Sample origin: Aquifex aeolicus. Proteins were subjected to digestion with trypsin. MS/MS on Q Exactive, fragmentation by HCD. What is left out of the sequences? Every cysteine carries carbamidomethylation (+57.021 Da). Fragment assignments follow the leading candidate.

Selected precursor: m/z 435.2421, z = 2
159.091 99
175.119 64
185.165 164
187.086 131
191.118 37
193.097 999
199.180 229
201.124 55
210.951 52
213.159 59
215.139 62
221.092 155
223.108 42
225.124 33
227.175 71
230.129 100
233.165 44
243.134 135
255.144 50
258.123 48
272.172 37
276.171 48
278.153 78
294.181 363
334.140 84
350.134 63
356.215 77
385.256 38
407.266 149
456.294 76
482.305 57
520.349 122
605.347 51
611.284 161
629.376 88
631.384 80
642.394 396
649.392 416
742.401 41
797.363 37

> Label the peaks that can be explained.
a2 193.10
int. II-CO 199.18
int. EI-CO 215.14
b2 221.09
int. EI-H2O 225.12
int. II 227.18
int. EI 243.13
y2-H2O 276.17
y2 294.18
b3 350.13
int. EII 356.22
y3 407.27
y4 520.35
y5-H2O 631.38
y5 649.39

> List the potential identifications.
GYEIIFK, probability 99%

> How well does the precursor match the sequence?
We calculate m/z 435.2420, so the error is +0.2 ppm.